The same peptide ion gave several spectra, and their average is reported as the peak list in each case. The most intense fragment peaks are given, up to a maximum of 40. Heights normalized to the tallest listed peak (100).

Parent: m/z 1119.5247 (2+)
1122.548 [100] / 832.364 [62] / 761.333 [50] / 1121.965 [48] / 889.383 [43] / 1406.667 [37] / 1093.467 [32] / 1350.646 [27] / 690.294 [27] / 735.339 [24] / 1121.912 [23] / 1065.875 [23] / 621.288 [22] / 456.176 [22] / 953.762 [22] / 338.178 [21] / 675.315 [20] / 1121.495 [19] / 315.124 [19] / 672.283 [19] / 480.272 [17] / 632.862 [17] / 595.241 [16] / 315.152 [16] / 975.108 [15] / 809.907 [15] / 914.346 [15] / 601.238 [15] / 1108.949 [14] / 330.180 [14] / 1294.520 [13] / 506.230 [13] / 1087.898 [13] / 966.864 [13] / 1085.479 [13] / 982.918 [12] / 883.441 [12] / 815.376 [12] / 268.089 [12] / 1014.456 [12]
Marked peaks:
- 338.178: y(2) +YR
- 621.288: y(5) +PAD
- 735.339: y(6) +N
- 675.315: y(12)^2+
- 1406.667: y(13) +G
- 690.294: b(9)
- 761.333: b(10) +A
- 832.364: b(11) +A
- 889.383: b(12) +G
- 506.230: y(4)-H2O
- 315.124: b(4)-H2O
- 601.238: b(8)-H2O
- 672.283: b(9)-H2O
Possible sequences:
1. SASSSAAGAAAGPPSFSVNPADYR - probable, 90%
PTMs: none; Formula: C95H144N28O35; Calculated monoisotopic mass: 2237.0349 Da; Bond coverage: 7 of 23; Order taken from the database: S1-A9, P13-V18, P20-D22, Y23-R24

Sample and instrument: The sample was obtained from Zea mays. Fragmentation by CID.